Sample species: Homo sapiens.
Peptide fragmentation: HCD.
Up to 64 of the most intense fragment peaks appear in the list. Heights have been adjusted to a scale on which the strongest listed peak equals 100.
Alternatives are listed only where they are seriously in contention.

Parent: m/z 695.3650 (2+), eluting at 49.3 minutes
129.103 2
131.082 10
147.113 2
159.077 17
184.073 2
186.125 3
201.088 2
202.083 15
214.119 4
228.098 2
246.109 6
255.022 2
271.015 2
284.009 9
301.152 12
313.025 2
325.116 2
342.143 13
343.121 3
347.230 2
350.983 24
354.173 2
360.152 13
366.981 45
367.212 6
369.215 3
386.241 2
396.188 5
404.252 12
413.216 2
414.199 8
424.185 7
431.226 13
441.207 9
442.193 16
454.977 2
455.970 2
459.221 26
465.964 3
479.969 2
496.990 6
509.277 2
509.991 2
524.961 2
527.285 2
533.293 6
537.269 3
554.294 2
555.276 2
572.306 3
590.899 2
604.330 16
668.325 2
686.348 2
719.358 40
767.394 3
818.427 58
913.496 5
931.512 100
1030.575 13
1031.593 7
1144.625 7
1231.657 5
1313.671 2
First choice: SASNVLVDAEGTVK (0.99)
PTMs: none | Calculated monoisotopic mass: 1388.7147 Da | Mass error: +0.5 ppm | From protein: eIF-2-alpha kinase GCN2 (EIF2AK4, Q9P2K8) | Protein positions: 427-440 | Neutral mass: 1388.715 Da
Peak annotations: 147.113: y1 | 347.230: y3 | 404.252: y4 | 533.293: y5 | 604.330: y6 | 719.358: y7 | 818.427: y8 | 931.512: y9 | 1030.575: y10 | 1144.625: y11 | 1231.657: y12 | 159.077: b2 | 246.109: b3 | 360.152: b4 | 459.221: b5 | 572.306: b6 | 129.103: y1-H2O | 386.241: y4-H2O | 913.496: y9-H2O | 228.098: b3-H2O | 342.143: b4-H2O | 441.207: b5-H2O | 442.193: b5-NH3 | 554.294: b6-H2O | 555.276: b6-NH3 | 131.082: a2 | 431.226: a5 | 184.073: int SN-H2O | 186.125: int NV-CO | 201.088: int AE | 202.083: int SN | 214.119: int NV | 301.152: int SNV